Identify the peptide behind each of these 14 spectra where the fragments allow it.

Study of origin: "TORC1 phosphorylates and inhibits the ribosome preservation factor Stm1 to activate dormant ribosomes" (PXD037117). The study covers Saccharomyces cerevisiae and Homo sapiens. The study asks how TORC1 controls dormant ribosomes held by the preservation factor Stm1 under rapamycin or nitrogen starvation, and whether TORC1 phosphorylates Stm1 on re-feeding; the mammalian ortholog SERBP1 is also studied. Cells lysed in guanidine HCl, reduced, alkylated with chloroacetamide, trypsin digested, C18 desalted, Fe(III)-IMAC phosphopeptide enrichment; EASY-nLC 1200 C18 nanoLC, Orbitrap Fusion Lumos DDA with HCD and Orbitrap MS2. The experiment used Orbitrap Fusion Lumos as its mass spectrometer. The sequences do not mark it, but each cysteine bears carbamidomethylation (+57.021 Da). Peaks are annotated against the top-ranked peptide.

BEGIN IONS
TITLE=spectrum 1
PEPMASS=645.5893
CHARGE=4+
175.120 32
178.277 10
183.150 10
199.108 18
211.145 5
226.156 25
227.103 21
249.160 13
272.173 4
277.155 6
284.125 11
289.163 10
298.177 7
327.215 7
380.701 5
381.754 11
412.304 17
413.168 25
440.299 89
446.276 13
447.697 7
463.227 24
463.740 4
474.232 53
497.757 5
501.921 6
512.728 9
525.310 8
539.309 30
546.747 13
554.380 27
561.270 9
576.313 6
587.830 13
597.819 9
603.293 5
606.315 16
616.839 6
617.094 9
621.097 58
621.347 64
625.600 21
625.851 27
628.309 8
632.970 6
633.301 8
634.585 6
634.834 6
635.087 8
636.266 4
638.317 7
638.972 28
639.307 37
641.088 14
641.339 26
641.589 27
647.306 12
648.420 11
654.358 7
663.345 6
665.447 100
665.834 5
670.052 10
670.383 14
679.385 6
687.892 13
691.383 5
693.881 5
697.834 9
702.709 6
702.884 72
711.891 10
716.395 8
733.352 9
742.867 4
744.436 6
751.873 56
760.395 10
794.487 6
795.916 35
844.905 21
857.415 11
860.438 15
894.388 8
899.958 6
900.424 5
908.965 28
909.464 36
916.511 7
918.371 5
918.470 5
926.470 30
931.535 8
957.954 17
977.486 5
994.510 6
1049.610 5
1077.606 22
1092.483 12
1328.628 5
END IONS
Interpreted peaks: 665.447 (b6), 440.299 (b4), 702.884 (y13-H3PO4++), 621.347 (precursor-H3PO4++++ isotope), 621.097 (precursor-H3PO4++++), 751.873 (y13++), 474.232 (y4), 639.307 (y17+++ isotope), 909.464 (y17-H3PO4++ isotope), 795.916 (y15-H3PO4++), 175.120 (y1), 539.309 (b10++), 908.965 (y17-H3PO4++), 638.972 (y17+++), 641.589 (precursor-NH3++++ isotope), 641.339 (precursor-NH3++++), 413.168 (PEGE internal), 226.156 (PK internal), 1077.606 (b10), 844.905 (y15++), 227.103 (PE internal), 199.108 (PT internal), 412.304 (a4), 957.954 (y17++), 860.438 (y16-H3PO4++), 641.088 (precursor-H2O++++), 446.276 (b8++), 687.892 (b13++), 587.830 (b11++), 546.747 (y9++), 1092.483 (y9), 381.754 (b7++), 284.125 (PEG internal), 648.420 (b6-NH3), 183.150 (LP-CO internal), 597.819 (y11-H3PO4++), 894.388 (y7), 931.535 (b9-NH3), 327.215 (b3), 638.317 (PKPEGE internal), 447.697 (y7++), 654.358 (y12-H3PO4++), 298.177 (PLS internal), 994.510 (y9-H3PO4), 744.436 (b14++), 679.385 (b13-NH3++), 702.709 (b19+++), 1049.610 (a10), 497.757 (y9-H3PO4++), 211.145 (LP internal), 603.293 (y10++), 900.424 (y16-H2O++), 742.867 (y13-H2O++)
Top hit: RLGLPKPEGEPLSLPTPRS[Phospho]PSDR - 0.90; RLGLPKPEGEPLSLPT[Phospho]PRSPSDR - 0.10
The site of the modification is ambiguous.

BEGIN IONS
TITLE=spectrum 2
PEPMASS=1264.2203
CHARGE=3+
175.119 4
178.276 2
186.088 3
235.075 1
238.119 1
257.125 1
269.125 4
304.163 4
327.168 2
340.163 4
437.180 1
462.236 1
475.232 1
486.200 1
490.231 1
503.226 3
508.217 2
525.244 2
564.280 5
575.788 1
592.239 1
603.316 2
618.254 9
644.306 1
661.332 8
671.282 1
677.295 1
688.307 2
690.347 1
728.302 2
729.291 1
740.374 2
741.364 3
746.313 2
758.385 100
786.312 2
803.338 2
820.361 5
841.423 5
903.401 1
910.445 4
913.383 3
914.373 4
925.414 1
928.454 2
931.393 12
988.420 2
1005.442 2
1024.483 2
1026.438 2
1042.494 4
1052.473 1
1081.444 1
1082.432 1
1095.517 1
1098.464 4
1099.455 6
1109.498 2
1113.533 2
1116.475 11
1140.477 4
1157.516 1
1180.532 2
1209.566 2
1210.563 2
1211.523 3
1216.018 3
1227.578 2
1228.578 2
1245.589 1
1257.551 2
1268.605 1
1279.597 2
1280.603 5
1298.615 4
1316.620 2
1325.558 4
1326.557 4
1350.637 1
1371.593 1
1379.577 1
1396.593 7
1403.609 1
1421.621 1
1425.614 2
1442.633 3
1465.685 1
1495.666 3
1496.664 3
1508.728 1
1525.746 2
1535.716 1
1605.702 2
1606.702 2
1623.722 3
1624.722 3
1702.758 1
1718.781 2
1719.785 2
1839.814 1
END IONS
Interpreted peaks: 758.385 (y6), 931.393 (b10), 1116.475 (b12), 618.254 (PGNAYD internal), 661.332 (y5), 1396.593 (y12), 1099.455 (b12-NH3), 564.280 (y4), 841.423 (y7-H3PO4), 914.373 (b10-NH3), 175.119 (y1), 1326.557 (y11 isotope), 1298.615 (y12-H3PO4), 1325.558 (y11), 1098.464 (b12-H2O), 1140.477 (y9), 269.125 (PGN internal), 1042.494 (y9-H3PO4), 340.163 (b4), 304.163 (y2), 1211.523 (y10), 186.088 (b2), 1496.664 (y13 isotope), 1624.722 (y31-H2O++), 503.226 (PGNAY internal), 741.364 (y6-NH3), 1442.633 (b16), 1495.666 (y13), 1623.722 (y15), 913.383 (b10-H2O), 525.244 (b6), 1228.578 (y11-H3PO4 isotope), 603.316 (PSAAYL internal), 1227.578 (y11-H3PO4), 740.374 (y6-H2O), 803.338 (b8), 1606.702 (y15-NH3), 1719.785 (b18 isotope), 928.454 (y8-H3PO4), 1113.533 (y10-H3PO4), 327.168 (PSAA internal), 1605.702 (b17), 1026.438 (y8), 1525.746 (y15-H3PO4), 988.420 (b11), 508.217 (b6-NH3), 688.307 (b7), 1718.781 (b18), 786.312 (b8-NH3), 1425.614 (b16-NH3), 490.231 (PSAAY internal), 1379.577 (y12-NH3), 235.075 (SM[Oxidation] internal), 671.282 (b7-NH3), 1371.593 (b15), 1421.621 (y27-H2O++), 257.125 (AGQ internal), 437.180 (b5-NH3), 903.401 (a10), 644.306 (y5-NH3)
Top hit: GQPGNAYDGAGQPSAAYLSM[Oxidation]SQGAVANANST[Phospho]PPPYER - 0.85; GQPGNAYDGAGQPSAAYLSM[Oxidation]SQGAVANANS[Phospho]TPPPYER - 0.10
The site of the modification is ambiguous.

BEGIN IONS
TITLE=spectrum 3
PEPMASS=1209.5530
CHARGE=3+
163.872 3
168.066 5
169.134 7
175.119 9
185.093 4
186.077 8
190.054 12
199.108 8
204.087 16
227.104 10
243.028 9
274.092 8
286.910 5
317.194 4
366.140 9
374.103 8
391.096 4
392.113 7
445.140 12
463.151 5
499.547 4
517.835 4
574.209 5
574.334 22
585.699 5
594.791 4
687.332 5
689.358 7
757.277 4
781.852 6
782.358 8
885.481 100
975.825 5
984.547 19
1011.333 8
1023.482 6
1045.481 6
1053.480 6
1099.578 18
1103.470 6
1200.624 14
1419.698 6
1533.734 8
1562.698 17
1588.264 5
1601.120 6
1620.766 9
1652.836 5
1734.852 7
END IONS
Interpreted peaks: none made
Top hit: no reliable match

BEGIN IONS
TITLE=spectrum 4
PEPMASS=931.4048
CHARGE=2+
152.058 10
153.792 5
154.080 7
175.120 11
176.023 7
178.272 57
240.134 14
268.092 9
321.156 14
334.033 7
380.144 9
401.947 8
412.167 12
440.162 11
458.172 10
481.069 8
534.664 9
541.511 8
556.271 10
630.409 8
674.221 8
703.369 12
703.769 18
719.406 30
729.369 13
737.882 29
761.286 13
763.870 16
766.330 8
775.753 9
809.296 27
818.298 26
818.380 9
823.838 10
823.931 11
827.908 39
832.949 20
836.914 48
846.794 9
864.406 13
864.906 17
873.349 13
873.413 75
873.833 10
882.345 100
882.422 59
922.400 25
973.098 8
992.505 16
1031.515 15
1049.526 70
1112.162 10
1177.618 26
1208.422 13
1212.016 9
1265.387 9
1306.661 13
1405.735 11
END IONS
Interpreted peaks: 1049.526 (y10), 882.422 (precursor-H3PO4++), 719.406 (y6), 737.882 (y14-H3PO4++), 1177.618 (y11), 922.400 (precursor-H2O++), 992.505 (y9), 1031.515 (y10-H2O), 1306.661 (y12), 703.369 (y13++), 1405.735 (y13), 458.172 (b4-H3PO4)
Top hit: ECS[Phospho]VEKGTGDSLRESK - 0.99

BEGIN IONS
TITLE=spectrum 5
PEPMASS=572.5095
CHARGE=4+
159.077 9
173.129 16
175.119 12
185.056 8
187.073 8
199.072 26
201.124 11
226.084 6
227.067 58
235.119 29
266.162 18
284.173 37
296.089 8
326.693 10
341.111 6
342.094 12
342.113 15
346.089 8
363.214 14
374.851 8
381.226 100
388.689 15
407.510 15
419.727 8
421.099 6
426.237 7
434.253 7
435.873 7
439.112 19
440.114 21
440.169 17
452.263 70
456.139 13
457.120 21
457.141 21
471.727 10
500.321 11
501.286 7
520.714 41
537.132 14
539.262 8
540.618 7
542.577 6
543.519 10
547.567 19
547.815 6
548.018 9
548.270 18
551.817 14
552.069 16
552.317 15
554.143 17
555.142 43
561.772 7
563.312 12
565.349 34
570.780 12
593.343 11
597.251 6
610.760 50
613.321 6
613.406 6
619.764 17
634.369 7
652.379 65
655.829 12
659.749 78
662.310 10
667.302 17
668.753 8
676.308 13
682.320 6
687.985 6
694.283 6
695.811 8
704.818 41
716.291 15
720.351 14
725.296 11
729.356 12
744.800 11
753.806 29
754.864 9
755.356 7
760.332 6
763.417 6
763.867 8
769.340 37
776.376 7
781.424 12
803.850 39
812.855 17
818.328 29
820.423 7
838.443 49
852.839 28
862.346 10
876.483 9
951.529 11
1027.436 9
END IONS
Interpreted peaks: 381.226 (y3), 659.749 (b10-H2O++), 452.263 (y4), 652.379 (y6), 838.443 (y8), 704.818 (b12-H3PO4++), 520.714 (b8-H3PO4++), 769.340 (b13-H3PO4++), 284.173 (y2), 565.349 (y5), 235.119 (PH internal), 818.328 (b13++), 753.806 (b12++), 852.839 (b14-H2O++), 548.270 (precursor-H3PO4++++ isotope), 266.162 (y2-H2O), 812.855 (b14-H3PO4++), 619.764 (b10-H3PO4++), 173.129 (SL-CO internal), 388.689 (b6-H3PO4++), 716.291 (b11-H2O++), 363.214 (y3-H2O), 676.308 (b11-H3PO4++), 781.424 (y7), 951.529 (y9), 201.124 (SL internal), 744.800 (b12-H2O++), 725.296 (b11++), 326.693 (y6++), 548.018 (precursor-H3PO4++++), 159.077 (GE-CO internal), 187.073 (GE internal), 419.727 (y8++), 668.753 (b10++), 434.253 (y4-H2O), 776.376 (b6-H3PO4), 634.369 (y6-H2O), 763.417 (y7-H2O)
Top hit: GRRT[Phospho]RS[Phospho]PS[Phospho]PTLGESLAPHK - 0.98

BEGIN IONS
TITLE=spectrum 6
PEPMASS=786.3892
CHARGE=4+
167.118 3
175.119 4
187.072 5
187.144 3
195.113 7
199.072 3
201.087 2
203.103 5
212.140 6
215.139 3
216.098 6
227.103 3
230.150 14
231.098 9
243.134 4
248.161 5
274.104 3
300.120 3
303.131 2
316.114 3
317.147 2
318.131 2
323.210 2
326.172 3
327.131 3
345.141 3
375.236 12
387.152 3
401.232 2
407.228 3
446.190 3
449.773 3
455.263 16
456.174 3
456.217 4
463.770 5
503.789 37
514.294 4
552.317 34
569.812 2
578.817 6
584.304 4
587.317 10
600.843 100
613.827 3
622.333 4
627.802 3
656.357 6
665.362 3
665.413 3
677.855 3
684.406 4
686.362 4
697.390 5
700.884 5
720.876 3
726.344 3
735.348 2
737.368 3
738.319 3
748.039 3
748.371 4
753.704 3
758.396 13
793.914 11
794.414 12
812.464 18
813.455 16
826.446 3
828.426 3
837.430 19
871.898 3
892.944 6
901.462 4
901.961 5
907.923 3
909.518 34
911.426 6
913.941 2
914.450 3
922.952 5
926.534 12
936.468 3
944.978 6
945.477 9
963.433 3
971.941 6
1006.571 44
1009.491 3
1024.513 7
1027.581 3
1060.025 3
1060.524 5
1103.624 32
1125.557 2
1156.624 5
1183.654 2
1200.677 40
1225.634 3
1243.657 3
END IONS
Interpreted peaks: 600.843 (y11++), 1006.571 (y9), 1200.677 (y11), 503.789 (y9++), 552.317 (y10++), 909.518 (y8), 1103.624 (y10), 837.430 (y16++), 812.464 (y7), 455.263 (y8++), 813.455 (b8-H3PO4), 230.150 (b2), 758.396 (y14++), 375.236 (y3), 926.534 (b9-H3PO4), 794.414 (y15++ isotope), 793.914 (y15++), 587.317 (y5), 231.098 (TE internal), 945.477 (y18++ isotope), 195.113 (PP internal), 1024.513 (b9), 971.941 (b18++), 944.978 (y18++), 216.098 (SQ internal), 656.357 (y12-H2O++), 212.140 (b2-H2O), 578.817 (b11-H3PO4++), 892.944 (y17-NH3++), 911.426 (b8), 1156.624 (b11-H3PO4), 1060.524 (y20++ isotope), 187.072 (AD internal), 922.952 (b18-H3PO4++), 700.884 (y13++), 463.770 (b9-H3PO4++), 203.103 (TE-CO internal), 901.961 (y17++ isotope), 514.294 (b10-H3PO4++), 684.406 (b7-H3PO4), 622.333 (b12-H3PO4++), 175.119 (y1), 686.362 (b13-H3PO4++), 243.134 (LE internal), 456.217 (b8++), 901.462 (y17++), 963.433 (b18-NH3++), 345.141 (ESQ internal), 215.139 (IT internal), 274.104 (SAD internal), 316.114 (DAE internal), 1060.025 (y20++), 227.103 (EP internal), 300.120 (TES-H2O internal), 446.190 (TESQ internal), 387.152 (ADAE internal), 1009.491 (y19++), 1027.581 (b10-H3PO4), 665.362 (y12++), 828.426 (y16-H2O++), 407.228 (b8-H3PO4++), 936.468 (y18-NH3++), 326.172 (PDL internal), 871.898 (b16++), 627.802 (b11++), 726.344 (b13-H2O++), 167.118 (PP-CO internal), 1243.657 (b12-H3PO4), 187.144 (IT-CO internal), 327.131 (ESQ-H2O internal), 735.348 (b13++), 201.087 (AE internal), 1125.557 (b10), 318.131 (TES internal), 303.131 (SQS internal), 323.210 (PPK internal), 1183.654 (y11-NH3)
Top hit: TKSKGS[Phospho]LEITESQSADAEPPPPPKPDLSR - 0.50; TKS[Phospho]KGSLEITESQSADAEPPPPPKPDLSR - 0.40; T[Phospho]KSKGSLEITESQSADAEPPPPPKPDLSR - 0.05
The site of the modification is ambiguous.

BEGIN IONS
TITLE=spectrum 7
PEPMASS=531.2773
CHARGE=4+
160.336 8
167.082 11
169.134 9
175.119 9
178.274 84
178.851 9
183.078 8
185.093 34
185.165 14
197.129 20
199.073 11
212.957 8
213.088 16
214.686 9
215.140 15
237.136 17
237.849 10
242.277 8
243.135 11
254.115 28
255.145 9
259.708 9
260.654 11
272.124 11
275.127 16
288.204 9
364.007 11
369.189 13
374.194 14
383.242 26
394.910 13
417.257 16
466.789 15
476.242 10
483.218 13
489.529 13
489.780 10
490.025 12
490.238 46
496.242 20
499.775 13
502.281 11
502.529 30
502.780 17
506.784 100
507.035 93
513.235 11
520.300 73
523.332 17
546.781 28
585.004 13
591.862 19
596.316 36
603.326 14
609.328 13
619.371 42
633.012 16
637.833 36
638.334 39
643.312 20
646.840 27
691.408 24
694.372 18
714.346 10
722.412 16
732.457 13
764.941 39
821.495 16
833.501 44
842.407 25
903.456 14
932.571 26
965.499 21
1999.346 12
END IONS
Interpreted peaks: 506.784 (precursor-H3PO4++++), 507.035 (precursor-H3PO4++++ isotope), 520.300 (y4), 490.238 (b9-H3PO4++), 833.501 (y7), 619.371 (y5), 764.941 (y13++), 596.316 (b11-H3PO4++), 185.093 (PS internal), 254.115 (b3-H3PO4), 546.781 (b10-H3PO4++), 646.840 (b12-H3PO4++), 383.242 (y3), 932.571 (y8), 842.407 (b8-H3PO4), 691.408 (y12++), 496.242 (b5-H3PO4), 197.129 (TI-H2O internal), 643.312 (b6-H3PO4), 591.862 (y10++), 523.332 (y9++), 237.136 (VH internal), 275.127 (HH internal), 417.257 (y7++), 466.789 (y8++), 215.140 (TI internal), 374.194 (VHH internal), 489.529 (y17++++), 394.910 (y10+++), 732.457 (y6), 490.025 (y17++++ 2nd isotope), 167.082 (b2-H3PO4), 260.654 (y4++), 243.135 (EL internal), 714.346 (b7-H3PO4), 489.780 (y17++++ isotope)
Top hit: S[Phospho]PSELFAQHIVTIVHHVK - 0.80; SPS[Phospho]ELFAQHIVTIVHHVK - 0.20
The site of the modification is ambiguous.

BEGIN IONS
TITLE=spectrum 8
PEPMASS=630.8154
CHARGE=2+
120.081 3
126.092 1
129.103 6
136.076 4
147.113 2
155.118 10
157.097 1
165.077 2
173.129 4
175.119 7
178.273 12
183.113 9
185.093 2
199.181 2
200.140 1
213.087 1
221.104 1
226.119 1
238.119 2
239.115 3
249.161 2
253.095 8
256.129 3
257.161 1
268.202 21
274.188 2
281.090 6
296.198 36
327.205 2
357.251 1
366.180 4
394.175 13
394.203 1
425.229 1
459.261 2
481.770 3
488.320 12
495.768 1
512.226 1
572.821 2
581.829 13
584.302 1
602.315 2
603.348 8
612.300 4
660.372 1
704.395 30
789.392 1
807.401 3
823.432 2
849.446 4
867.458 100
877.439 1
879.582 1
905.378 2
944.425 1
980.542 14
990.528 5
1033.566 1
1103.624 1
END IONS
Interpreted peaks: none made
Top hit: no confident match

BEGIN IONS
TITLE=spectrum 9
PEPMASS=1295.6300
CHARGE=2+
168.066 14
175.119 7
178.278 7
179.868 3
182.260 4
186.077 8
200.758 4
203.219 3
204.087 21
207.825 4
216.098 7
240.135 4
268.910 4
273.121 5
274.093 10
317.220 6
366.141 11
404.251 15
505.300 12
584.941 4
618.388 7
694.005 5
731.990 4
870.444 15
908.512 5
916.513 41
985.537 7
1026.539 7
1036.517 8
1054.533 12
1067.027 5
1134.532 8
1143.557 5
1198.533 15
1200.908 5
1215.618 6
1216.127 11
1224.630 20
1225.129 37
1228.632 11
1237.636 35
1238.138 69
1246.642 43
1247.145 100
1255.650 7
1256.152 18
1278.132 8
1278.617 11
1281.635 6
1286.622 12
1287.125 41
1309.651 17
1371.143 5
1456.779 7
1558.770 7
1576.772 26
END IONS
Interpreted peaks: none made
Top hit: unassigned

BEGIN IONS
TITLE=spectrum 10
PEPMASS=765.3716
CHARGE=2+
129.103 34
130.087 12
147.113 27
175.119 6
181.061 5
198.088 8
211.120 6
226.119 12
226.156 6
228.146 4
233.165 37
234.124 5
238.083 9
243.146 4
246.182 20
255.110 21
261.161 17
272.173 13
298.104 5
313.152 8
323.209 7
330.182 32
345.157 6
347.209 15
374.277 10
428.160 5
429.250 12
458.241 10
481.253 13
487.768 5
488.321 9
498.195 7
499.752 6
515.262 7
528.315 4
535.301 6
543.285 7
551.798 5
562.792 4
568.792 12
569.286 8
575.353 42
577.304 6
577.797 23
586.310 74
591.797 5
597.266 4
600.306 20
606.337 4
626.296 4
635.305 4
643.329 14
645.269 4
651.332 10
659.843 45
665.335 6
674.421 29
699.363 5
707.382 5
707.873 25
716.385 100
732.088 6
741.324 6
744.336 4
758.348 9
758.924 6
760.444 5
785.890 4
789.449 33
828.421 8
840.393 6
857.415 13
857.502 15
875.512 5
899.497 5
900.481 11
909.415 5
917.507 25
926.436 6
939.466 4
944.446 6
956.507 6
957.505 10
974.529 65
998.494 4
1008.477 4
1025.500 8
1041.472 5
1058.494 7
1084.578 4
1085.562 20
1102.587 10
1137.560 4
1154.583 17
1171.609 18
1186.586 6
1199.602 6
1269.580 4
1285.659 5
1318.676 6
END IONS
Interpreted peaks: 716.385 (precursor-H3PO4++), 586.310 (y11-H3PO4++), 974.529 (y9), 659.843 (y12-H3PO4++), 575.353 (y5), 233.165 (a2), 129.103 (y1-H2O), 789.449 (y7), 330.182 (b3-H3PO4), 674.421 (y6), 147.113 (y1), 917.507 (y8), 246.182 (y2), 1085.562 (y10-NH3), 1171.609 (y11-H3PO4), 261.161 (b2), 857.415 (b8-H3PO4), 130.087 (y1-NH3), 429.250 (VSNK internal), 900.481 (y8-NH3), 1102.587 (y10), 957.505 (y9-NH3), 458.241 (b4-H3PO4), 374.277 (y3), 758.348 (b7-H3PO4), 488.321 (y4), 515.262 (b5-H3PO4), 543.285 (y10-NH3++), 1058.494 (b10-H3PO4), 1186.586 (b11-H3PO4), 944.446 (b9-H3PO4), 1318.676 (y12-H3PO4), 1285.659 (b12-H3PO4), 551.798 (y10++), 487.768 (y9++), 428.160 (b3), 899.497 (y8-H2O), 243.146 (NK internal), 1269.580 (y11), 626.296 (y11-H2O++), 1084.578 (y10-H2O)
Top hit: LFS[Phospho]QGQDVSNKVK - 0.99

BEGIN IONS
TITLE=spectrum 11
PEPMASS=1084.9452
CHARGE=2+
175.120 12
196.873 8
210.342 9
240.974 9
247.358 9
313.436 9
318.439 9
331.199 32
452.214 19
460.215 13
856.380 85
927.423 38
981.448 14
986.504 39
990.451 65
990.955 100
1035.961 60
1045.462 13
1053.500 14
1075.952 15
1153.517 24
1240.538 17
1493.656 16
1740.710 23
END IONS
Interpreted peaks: none made
Top hit: not identified

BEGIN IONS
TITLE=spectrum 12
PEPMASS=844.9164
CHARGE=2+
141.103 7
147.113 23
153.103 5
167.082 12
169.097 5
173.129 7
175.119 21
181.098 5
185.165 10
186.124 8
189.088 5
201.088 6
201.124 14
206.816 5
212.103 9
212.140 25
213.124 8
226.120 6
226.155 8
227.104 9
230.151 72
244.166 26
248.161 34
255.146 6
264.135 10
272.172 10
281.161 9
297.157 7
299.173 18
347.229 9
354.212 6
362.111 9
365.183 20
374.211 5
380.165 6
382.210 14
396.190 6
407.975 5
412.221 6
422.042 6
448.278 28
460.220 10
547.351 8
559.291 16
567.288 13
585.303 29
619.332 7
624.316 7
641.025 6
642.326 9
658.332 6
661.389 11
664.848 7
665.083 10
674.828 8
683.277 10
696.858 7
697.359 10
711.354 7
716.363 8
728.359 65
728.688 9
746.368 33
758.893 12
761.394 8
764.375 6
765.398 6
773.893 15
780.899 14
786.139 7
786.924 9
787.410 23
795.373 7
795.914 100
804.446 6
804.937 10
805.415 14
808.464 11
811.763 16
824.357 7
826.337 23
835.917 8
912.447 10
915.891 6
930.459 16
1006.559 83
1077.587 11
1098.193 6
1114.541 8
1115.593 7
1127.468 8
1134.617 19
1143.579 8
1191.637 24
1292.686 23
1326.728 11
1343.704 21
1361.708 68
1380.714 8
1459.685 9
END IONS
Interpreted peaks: 1006.559 (y9), 230.151 (b2), 1361.708 (y14-H3PO4), 248.161 (y2), 585.303 (b7-H3PO4), 448.278 (y4), 212.140 (b2-H2O), 1191.637 (y12), 1292.686 (y13), 147.113 (y1), 1343.704 (b14-H3PO4), 1134.617 (y11), 299.173 (b3-H3PO4), 559.291 (PTFNV internal), 201.124 (VT internal), 661.389 (y6), 1077.587 (y10), 808.464 (y7), 683.277 (b7), 460.220 (PTFN internal), 1459.685 (y14), 347.229 (y3), 213.124 (b2-NH3), 835.917 (precursor-H2O++), 1143.579 (b12-H3PO4), 547.351 (y5), 173.129 (VT-CO internal), 141.103 (AP-CO internal), 226.120 (GAP internal), 169.097 (AP internal)
Top hit: TKS[Phospho]TGGAPTFNVTVTK - 0.95

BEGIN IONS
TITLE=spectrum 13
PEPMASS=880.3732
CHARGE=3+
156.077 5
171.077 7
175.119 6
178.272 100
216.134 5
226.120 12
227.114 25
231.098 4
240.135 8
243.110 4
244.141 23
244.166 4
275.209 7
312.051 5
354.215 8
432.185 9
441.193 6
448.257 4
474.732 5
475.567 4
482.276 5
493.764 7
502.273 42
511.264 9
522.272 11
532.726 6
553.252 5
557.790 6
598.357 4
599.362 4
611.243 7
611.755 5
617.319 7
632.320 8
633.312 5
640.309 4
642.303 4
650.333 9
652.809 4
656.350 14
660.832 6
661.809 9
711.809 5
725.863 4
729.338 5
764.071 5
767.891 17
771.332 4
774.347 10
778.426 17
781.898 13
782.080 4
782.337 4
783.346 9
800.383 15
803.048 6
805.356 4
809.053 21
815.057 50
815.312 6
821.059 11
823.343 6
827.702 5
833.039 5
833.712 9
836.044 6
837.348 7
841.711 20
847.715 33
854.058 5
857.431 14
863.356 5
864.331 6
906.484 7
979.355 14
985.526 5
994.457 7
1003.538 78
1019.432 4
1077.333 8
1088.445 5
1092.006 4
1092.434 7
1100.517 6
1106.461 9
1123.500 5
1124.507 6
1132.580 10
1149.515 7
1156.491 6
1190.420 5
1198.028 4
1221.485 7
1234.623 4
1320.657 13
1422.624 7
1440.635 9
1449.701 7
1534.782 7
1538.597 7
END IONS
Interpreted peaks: 1003.538 (y8), 502.273 (y8++), 847.715 (precursor-H3PO4+++), 227.114 (b2-NH3), 244.141 (b2), 778.426 (y6), 979.355 (b9-H3PO4), 1320.657 (y11), 781.898 (y13++), 226.120 (PQ internal), 522.272 (y4), 1132.580 (y9), 511.264 (b5-H3PO4), 650.333 (y5), 1077.333 (b9), 632.320 (y5-H2O), 354.215 (PQK internal), 1449.701 (y12), 275.209 (y2), 1149.515 (y20-H3PO4++), 617.319 (y10++), 1092.434 (b10-H3PO4), 1221.485 (b11-H3PO4), 1538.597 (b14-H3PO4), 493.764 (y8-NH3++), 906.484 (y7), 611.243 (b11-H3PO4++), 557.790 (y9-H2O++), 660.832 (y11++), 864.331 (b8-H3PO4), 729.338 (PQKQCS internal), 482.276 (PQKQ internal), 216.134 (SK internal), 611.755 (b11-H3PO4++ isotope), 985.526 (y8-H2O), 1190.420 (b10), 642.303 (PQKQC internal), 231.098 (TE internal), 640.309 (b6-H3PO4), 1198.028 (b21-H3PO4++)
Top hit: SRPTS[Phospho]EGS[Phospho]DIESTEPQKQCSKK - 0.70; SRPT[Phospho]SEGS[Phospho]DIESTEPQKQCSKK - 0.25
The site of the modification is ambiguous.

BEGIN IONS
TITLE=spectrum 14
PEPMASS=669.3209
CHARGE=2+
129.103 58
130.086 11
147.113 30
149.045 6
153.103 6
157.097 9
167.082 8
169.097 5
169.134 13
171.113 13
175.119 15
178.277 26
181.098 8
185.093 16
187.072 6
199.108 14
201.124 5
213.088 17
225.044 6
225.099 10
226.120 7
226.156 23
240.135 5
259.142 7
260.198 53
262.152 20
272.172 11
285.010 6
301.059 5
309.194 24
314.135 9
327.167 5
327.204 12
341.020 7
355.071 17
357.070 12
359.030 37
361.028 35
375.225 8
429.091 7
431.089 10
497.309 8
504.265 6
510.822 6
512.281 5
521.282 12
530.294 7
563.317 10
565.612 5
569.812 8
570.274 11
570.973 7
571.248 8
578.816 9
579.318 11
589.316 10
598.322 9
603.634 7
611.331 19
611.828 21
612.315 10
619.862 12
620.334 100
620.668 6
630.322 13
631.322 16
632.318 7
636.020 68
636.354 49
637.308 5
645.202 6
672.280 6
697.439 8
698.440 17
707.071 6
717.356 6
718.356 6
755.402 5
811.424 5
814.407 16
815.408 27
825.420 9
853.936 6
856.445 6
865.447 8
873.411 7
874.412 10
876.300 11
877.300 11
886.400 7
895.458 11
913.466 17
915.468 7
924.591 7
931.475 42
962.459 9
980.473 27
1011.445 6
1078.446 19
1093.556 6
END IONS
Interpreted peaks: 620.334 (precursor-H3PO4++), 129.103 (y1-H2O), 260.198 (y2), 147.113 (y1), 980.473 (b10-H3PO4), 309.194 (b3-H2O), 1078.446 (b10), 913.466 (y9-H3PO4), 199.108 (b2), 171.113 (a2), 327.204 (b3), 521.282 (y10-H3PO4++), 570.274 (y10++), 130.086 (y1-NH3), 569.812 (y11-H3PO4++), 375.225 (y3), 181.098 (b2-H2O), 865.447 (b9-H3PO4), 1093.556 (b11-H3PO4), 1011.445 (y9), 504.265 (y4), 856.445 (y8-H3PO4)
Top hit: TPKGPS[Phospho]SVEDIK - 0.60; TPKGPSS[Phospho]VEDIK - 0.25; T[Phospho]PKGPSSVEDIK - 0.10
The site of the modification is ambiguous.